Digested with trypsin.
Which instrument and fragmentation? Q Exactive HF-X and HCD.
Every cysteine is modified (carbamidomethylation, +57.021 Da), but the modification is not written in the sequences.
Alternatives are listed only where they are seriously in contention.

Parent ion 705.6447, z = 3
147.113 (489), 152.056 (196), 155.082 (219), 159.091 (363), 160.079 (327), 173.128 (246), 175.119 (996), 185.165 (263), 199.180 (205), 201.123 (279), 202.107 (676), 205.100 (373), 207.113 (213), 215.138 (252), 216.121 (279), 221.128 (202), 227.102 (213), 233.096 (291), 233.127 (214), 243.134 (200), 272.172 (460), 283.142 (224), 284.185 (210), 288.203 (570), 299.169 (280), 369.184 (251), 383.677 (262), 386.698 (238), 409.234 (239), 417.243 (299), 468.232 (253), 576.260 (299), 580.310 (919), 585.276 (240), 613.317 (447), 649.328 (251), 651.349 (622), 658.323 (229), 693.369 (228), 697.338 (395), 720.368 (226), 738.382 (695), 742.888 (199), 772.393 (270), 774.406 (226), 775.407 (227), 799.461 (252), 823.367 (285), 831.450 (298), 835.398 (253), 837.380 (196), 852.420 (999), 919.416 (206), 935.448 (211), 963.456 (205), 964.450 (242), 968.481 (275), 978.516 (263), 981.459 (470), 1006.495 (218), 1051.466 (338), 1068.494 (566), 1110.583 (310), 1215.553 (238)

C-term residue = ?
R = arginine.

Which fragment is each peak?
175.119: y_1 +R, 288.203: y_2 +L, 417.243: y_3 +E, 580.310: y_4 +Y, 651.349: y_5 +A, 738.382: y_6 +S, 852.420: y_7 +N, 981.459: y_8 +E, 1068.494: y_9 +S, 1215.553: y_10 +F, 233.096: b_2 +MT, 720.368: y_6-H2O, 835.398: y_7-NH3, 963.456: y_8-H2O, 964.450: y_8-NH3, 1051.466: y_9-NH3, 205.100: a_2

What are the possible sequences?
MTFNSM(ox)ATFSENSAYELR 90% or M(ox)TFNSMATFSENSAYELR 10%

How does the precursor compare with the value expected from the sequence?
Since the calculated m/z is 705.6434, the error works out to +1.8 ppm.